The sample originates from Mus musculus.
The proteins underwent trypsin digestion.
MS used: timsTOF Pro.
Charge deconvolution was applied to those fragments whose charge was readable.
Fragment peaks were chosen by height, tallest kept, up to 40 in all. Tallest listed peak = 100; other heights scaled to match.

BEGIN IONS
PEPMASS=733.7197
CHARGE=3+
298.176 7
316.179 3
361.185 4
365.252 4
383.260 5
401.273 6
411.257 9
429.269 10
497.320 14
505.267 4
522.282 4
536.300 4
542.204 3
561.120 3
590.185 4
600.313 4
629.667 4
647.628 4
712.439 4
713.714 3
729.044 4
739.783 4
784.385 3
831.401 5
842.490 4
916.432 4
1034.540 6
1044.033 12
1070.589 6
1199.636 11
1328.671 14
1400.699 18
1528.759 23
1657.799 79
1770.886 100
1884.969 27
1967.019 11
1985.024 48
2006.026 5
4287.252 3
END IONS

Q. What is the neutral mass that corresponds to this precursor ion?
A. 2198.137 Da [(m/z − 1.00728) × 3].

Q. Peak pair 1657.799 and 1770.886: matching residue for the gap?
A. A gap of 113.087 fits leucine or isoleucine (L/I), residue mass 113.084.

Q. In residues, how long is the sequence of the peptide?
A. 19 residues in total.

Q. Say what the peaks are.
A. 298.176 b3-H2O+ | 401.273 a4+ | 411.257 b4-H2O+ | 429.269 b4+ | 497.320 y4+ | 600.313 y10++ | 712.439 y6+ | 1034.540 y18-H2O++ | 1070.589 y9+ | 1199.636 y10+ | 1328.671 y11+ | 1528.759 y13+ | 1657.799 y14+ | 1770.886 y15+ | 1967.019 y17-H2O+ | 1985.024 y17+

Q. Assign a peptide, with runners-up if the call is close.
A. LTTIIEEAEETQESKPKPR (confidence 99%)

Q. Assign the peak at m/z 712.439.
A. m/z 712.439 is y6+: the last 6 residues (SKPKPR), charge 1+.

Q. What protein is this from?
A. Epiplakin (Eppk1, Q8R0W0), residues 2571 to 2589.

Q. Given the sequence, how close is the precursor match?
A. Theoretical m/z 733.7216; mass error -2.6 ppm.